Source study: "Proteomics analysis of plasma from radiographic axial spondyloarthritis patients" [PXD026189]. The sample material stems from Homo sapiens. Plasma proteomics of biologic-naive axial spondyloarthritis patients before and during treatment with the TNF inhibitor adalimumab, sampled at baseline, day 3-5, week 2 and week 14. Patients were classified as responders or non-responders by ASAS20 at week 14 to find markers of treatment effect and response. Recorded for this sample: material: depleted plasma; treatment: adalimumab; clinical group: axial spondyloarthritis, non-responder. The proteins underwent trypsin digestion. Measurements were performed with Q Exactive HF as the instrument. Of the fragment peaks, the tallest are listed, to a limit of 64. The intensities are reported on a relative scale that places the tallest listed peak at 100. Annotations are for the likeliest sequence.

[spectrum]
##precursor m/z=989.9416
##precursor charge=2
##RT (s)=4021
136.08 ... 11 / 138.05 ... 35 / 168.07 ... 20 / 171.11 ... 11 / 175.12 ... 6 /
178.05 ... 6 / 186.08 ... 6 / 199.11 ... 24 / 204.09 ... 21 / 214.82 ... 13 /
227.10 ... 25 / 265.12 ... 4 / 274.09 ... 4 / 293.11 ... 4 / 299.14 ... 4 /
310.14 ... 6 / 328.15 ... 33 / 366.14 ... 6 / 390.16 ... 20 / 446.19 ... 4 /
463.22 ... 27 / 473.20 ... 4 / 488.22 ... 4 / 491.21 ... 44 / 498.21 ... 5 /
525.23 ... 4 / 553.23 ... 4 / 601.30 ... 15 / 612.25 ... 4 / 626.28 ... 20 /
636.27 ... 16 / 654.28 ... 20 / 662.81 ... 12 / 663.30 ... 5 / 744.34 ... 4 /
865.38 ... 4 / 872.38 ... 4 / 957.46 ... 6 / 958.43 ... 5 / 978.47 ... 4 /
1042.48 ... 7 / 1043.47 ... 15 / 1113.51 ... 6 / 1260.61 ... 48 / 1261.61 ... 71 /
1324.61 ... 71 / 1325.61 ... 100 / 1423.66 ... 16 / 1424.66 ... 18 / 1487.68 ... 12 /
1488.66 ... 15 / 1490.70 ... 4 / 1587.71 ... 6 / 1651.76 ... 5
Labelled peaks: 175.12 (y1 +R), 498.21 (y3 +YC(cam)), 612.25 (y4 +N), 872.38 (y6 +IM(ox)), 1042.48 (y8 +GL), 1113.51 (y9 +A), 1324.61 (y11 +PN), 662.81 (y11(2+)), 1487.68 (y12 +Y), 744.34 (y12(2+)), 199.11 (b2 +TP), 328.15 (b3 +E), 491.21 (b4 +Y), 654.28 (b5 +Y), 865.38 (b7 +PN), 1260.61 (y11-64), 310.14 (b3-18), 473.20 (b4-18), 636.27 (b5-18), 171.11 (a2), 463.22 (a4), 626.28 (a5), 390.16 (internal-PEY), 553.23 (internal-PEYY), 136.08 (Y immonium), 1261.61 (y11-64 13C), 1325.61 (y11 13C)
Best hit: TPEYYPNAGLIM(ox)NYC(cam)R with an M+1 precursor
Posterior probability: 80%
Other possibilities: TPEYYPN(deam)AGLIM(ox)NYC(cam)R 5%
The extra dalton could be deamidation or an isotope peak.
Protein: Apolipoprotein(a) (LPA, P08519)
Protein's organism: Homo sapiens
Observed mass: 1977.869 Da (M+1 peak)